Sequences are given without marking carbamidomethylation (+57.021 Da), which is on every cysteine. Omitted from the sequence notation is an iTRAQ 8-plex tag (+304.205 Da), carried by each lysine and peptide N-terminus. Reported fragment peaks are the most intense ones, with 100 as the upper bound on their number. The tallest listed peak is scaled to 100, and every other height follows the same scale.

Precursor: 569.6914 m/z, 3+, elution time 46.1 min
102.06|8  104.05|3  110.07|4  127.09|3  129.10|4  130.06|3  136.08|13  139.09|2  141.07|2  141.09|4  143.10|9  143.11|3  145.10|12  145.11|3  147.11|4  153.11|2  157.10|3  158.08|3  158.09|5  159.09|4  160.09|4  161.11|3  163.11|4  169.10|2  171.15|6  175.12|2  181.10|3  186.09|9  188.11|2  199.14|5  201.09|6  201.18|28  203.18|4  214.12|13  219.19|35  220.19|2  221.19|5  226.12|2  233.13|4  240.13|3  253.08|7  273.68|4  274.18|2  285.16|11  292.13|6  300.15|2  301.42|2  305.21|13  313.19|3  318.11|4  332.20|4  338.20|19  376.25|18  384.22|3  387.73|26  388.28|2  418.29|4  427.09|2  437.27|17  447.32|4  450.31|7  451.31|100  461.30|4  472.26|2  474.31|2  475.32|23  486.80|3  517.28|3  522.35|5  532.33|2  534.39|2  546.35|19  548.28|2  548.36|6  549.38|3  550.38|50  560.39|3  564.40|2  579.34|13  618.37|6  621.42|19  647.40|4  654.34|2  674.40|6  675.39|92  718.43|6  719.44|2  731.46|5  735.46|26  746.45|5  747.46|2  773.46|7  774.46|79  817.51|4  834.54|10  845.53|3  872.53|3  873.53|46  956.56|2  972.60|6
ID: AVAEVVVNAVK (0.99)
PTMs: only the fixed ones; Taxon: Penaeus vannamei; Precursor neutral mass: 1706.052 Da; Order not fixed by the main ion series: none
Annotated peaks: y1 451.31, y2 550.38, y3 621.42, y4 735.46, y5 834.54, b1 376.25, b2 475.32, b3 546.35, b4 675.39, b5 774.46, b6 873.53, b7 972.60, y4-NH3 718.43, y5-NH3 817.51, a2 447.32, a4 647.40, internal NA-CO 158.09, internal VV-CO 171.15, internal NA 186.09, internal VV 199.14, internal AE 201.09, internal VN 214.12, internal VNA 285.16, internal VAE 300.15, internal VVN 313.19, internal VVNA 384.22, E immonium 102.06, cleaved tag 305.21

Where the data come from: The sample material stems from Penaeus vannamei. Experimental condition: material: hepatopancreas; treatment: white spot syndrome virus infection; time: 12 h post infection. Digestion of the proteins employed trypsin. The experiment used Q Exactive HF as its mass spectrometer.